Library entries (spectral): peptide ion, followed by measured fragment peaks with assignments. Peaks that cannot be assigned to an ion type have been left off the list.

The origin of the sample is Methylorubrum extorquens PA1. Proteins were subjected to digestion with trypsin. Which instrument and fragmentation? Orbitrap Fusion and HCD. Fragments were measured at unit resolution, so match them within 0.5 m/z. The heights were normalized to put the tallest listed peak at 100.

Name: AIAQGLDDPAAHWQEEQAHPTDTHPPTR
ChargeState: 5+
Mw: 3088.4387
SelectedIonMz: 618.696
masses: [110.27, 157.11, 159.05, 185.11, 235.66, 470.22, 471.28, 589.44, 607.42, 690.09, 708.56, 769.68, 807.98, 846.44, 903.03, 965.72, 1021.61, 1022.56, 1153.91]
heights: [19, 63, 13, 46, 57, 46, 12, 12, 22, 34, 11, 100, 38, 74, 39, 25, 27, 16, 12]
assignment: ["imm. H", "a2 or y1-H2O", "imm. W", "b2", "y4++", "y4", "y4 isotope", "y5-H2O", "y5", "y17+++", "y6", "y20+++", "y21+++", "y22+++", "y24+++", "y16++", "y9", "y9 isotope", "y20++"]
Conf.: 99%

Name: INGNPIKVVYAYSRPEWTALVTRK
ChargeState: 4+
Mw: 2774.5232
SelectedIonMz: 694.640
masses: [136.16, 228.15, 404.10, 503.37, 560.23, 614.56, 616.49, 617.33, 687.64, 690.31, 793.48, 803.90, 839.72, 850.38, 877.23, 888.39, 921.27, 970.68, 1020.39, 1080.79, 1084.46]
heights: [23, 11, 18, 23, 13, 13, 20, 11, 19, 27, 55, 23, 48, 69, 32, 100, 98, 42, 30, 16, 16]
assignment: ["imm. Y", "b2", "y3", "y4", "y14+++", "y15+++", "y5", "y5 isotope", "y6", "prec-H2O++++", "y20+++", "y13++", "y14++", "y22+++", "b23+++", "y23+++", "y15++", "y16++", "y17++", "b19++", "y18++"]
Conf.: 99%